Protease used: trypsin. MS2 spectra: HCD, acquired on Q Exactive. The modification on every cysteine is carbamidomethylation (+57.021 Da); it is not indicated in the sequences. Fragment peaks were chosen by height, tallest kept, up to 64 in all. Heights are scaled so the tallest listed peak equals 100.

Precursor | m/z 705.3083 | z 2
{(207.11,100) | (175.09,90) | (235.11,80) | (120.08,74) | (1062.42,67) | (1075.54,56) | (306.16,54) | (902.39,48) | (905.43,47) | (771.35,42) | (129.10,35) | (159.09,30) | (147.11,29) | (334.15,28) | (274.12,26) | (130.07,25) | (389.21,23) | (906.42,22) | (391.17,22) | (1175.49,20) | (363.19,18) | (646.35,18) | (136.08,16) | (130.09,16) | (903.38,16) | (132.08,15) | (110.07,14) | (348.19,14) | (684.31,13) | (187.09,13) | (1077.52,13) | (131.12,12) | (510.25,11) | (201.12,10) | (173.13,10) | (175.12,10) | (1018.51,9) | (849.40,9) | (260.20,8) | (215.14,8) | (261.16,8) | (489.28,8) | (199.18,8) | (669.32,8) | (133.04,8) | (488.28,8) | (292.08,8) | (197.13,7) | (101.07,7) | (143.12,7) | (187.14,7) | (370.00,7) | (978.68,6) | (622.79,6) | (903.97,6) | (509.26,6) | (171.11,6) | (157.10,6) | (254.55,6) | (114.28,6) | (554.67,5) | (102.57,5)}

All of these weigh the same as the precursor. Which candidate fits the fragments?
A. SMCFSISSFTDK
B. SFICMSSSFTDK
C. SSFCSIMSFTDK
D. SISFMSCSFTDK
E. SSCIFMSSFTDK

B, sequence SFICMSSSFTDK. The b and y ion matches total 4 for A, 9 for B, 3 for C, 4 for D and 4 for E.

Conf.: 99%
Interpreted peaks: a2 = 207.11 | b2 = 235.11 | imm F = 120.08 | y9 = 1062.42 | y8 = 902.39 | y7 = 771.35 | y1-H2O = 129.10 | y1 = 147.11 | y6-NH3++ = 334.15 | internal IC = 274.12 | y3 = 363.19 | y1-NH3 = 130.09 | b3 = 348.19 | y6 = 684.31 | y4 = 510.25 | imm C(cam) = 133.04 | internal CM = 292.08
Probable co-eluting peptide: FWGLGSDGTVGANK (2+, m/z 704.85): y2 = 261.16 | y4 = 389.21 | b3 = 391.17 | y5 = 488.28 | y7 = 646.35 | y10 = 905.43 | y12 = 1075.54